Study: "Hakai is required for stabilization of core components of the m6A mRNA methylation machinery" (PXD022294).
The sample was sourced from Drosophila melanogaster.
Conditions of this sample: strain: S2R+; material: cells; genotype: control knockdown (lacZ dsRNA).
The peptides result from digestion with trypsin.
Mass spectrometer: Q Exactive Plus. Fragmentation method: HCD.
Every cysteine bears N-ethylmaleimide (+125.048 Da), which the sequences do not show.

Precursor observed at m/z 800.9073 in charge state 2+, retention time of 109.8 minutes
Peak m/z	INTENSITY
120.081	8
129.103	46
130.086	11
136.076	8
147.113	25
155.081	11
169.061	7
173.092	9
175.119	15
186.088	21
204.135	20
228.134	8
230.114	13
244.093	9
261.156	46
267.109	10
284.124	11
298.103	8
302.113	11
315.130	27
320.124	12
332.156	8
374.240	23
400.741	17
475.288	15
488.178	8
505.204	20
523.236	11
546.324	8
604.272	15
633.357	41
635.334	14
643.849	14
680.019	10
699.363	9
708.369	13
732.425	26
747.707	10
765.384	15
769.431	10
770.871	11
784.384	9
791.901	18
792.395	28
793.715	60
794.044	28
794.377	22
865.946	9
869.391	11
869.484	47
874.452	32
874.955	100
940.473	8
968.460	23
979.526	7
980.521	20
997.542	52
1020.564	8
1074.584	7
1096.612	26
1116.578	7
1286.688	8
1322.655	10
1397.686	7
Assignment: ANEW(kyn)VQHVSATLGGK (high, 90%)
Modified residues: oxidation to kynurenine on W4; Molecular formula: C69H109N21O23; Precursor error: -0.3 ppm; Explained intensity: 63%; Cleavages seen: 14 of 14; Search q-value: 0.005; From protein: Alanine--tRNA ligase, cytoplasmic (AlaRS, Q9VLM8); Location: 918-932; Species: Drosophila melanogaster; Observed mass: 1599.800 Da
Assigned peaks: y1-H2O at 129.103, y1-NH3 at 130.086, y1 at 147.113, int. AT-H2O at 155.081, b2-NH3 at 169.061, int. AT at 173.092, b2 at 186.088, y2 at 204.135, int. VQ at 228.134, int. NE at 244.093, y3 at 261.156, b3-NH3 at 298.103, int. EW(kyn)-H2O at 302.113, b3 at 315.130, int. EW(kyn) at 320.124, y4 at 374.240, y5 at 475.288, b4-NH3 at 488.178, b4 at 505.204, y6 at 546.324, b5 at 604.272, y7 at 633.357, y12-NH3 2+ at 635.334, y12 2+ at 643.849, y13-H2O 2+ at 699.363, y13 2+ at 708.369, y8 at 732.425, y14 2+ at 765.384, parent-H2O 2+ at 791.901, parent-NH3 2+ at 792.395, b7 at 869.391, y9 at 869.484, b8 at 968.460, y10-H2O at 979.526, y10-NH3 at 980.521, y10 at 997.542, y11 at 1096.612, y12 at 1286.688, b12-H2O at 1322.655, b13 at 1397.686